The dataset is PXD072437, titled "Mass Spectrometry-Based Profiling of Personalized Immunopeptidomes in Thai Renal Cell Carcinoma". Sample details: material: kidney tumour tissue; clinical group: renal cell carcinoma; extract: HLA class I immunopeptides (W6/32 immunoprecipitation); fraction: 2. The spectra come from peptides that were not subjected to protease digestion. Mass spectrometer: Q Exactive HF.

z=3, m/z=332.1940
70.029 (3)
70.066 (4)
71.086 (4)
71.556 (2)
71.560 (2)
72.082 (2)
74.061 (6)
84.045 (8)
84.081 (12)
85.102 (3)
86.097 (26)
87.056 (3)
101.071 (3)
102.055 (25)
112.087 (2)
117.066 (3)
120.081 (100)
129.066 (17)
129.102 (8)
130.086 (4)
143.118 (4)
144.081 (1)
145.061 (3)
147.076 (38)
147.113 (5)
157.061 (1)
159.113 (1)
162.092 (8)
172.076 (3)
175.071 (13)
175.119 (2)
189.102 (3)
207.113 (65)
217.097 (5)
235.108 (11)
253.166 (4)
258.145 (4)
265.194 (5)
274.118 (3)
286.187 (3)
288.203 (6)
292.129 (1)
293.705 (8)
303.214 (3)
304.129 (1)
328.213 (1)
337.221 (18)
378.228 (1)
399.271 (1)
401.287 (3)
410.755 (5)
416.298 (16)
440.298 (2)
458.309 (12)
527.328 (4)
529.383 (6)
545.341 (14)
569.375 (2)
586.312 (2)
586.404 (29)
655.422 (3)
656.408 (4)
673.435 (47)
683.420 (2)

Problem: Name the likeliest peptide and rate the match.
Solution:
1. SSFSGLLRK, probability 99%

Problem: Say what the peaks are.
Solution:
| m/z | ion |
|---|---|
| 74.061 | y(1)++ |
| 84.081 | K-NH3 immonium |
| 86.097 | L/I immonium |
| 112.087 | R-NH3 immonium |
| 117.066 | int(SG-CO) |
| 120.081 | F immonium |
| 129.102 | y(1)-H2O+ |
| 130.086 | y(1)-NH3+ |
| 145.061 | int(SG) |
| 147.076 | a(2)+ |
| 147.113 | y(1)+ |
| 157.061 | b(2)-H2O+ |
| 175.071 | b(2)+ |
| 207.113 | int(SF-CO) |
| 217.097 | int(SF-H2O) |
| 235.108 | int(SF) |
| 258.145 | int(SGL) |
| 265.194 | y(4)++ |
| 274.118 | int(FSG-H2O) |
| 286.187 | y(2)-NH3+ |
| 292.129 | int(FSG) |
| 293.705 | y(5)++ |
| 303.214 | y(2)+ |
| 304.129 | b(3)-H2O+ |
| 328.213 | y(6)-H2O++ |
| 337.221 | y(6)++ |
| 399.271 | y(3)-NH3+ |
| 410.755 | y(7)++ |
| 416.298 | y(3)+ |
| 440.298 | int(GLLR) |
| 529.383 | y(4)+ |
| 569.375 | y(5)-NH3+ |
| 586.404 | y(5)+ |
| 655.422 | y(6)-H2O+ |
| 656.408 | y(6)-NH3+ |
| 673.435 | y(6)+ |

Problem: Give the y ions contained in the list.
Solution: y1, y2, y3, y4, y5, y6 and y7.

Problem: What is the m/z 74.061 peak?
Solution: That peak, m/z 74.061, is y(1)++: the last residue (K), charge 2+.

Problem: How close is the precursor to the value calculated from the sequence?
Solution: Calc. m/z 332.1942, error -0.6 ppm.

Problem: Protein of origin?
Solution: Immediate early response gene 5 protein (IER5, Q5VY09), residues 275 to 283.